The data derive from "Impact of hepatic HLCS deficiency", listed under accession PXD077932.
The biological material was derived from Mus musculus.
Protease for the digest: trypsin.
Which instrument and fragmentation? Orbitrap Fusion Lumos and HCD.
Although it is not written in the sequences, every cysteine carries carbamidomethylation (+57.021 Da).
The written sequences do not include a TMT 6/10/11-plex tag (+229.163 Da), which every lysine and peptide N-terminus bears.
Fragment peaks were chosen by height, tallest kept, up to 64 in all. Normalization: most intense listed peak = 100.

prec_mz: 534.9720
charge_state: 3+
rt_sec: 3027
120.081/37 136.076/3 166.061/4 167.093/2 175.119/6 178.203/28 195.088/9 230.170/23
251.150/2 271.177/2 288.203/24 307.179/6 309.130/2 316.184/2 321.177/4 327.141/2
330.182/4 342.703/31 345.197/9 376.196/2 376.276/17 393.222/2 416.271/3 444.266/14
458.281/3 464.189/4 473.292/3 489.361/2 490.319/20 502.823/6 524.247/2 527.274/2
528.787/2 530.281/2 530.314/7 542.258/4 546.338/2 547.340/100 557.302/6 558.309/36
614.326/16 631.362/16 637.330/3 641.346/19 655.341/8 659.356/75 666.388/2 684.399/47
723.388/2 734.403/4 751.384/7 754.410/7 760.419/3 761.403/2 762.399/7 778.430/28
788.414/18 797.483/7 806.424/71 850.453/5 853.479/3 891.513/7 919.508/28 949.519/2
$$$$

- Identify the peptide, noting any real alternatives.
  DVNTFIHGNK
P(correct): 0.99

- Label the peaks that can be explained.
  120.081	imm(F)
167.093	int HG-CO
195.088	int HG
230.170	whole tag
251.150	int IH
309.130	int HGN
342.703	y4²⁺
345.197	b1
376.276	y1
416.271	a2
444.266	b2
473.292	y2-NH3
490.319	y2
528.787	b7²⁺
530.314	a3
547.340	y3
557.302	b8²⁺
558.309	b3
614.326	b9²⁺
631.362	a4
641.346	b4-H2O
659.356	b4
666.388	y4-H2O
684.399	y4
778.430	a5
788.414	b5-H2O
797.483	y5
806.424	b5
891.513	a6
919.508	b6

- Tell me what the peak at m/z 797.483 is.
  At m/z 797.483: y5, corresponding to the last 5 residues (IHGNK), charge 1+.

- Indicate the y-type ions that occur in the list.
  y1, y2, y3, y4 and y5.

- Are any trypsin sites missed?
  Count: 0.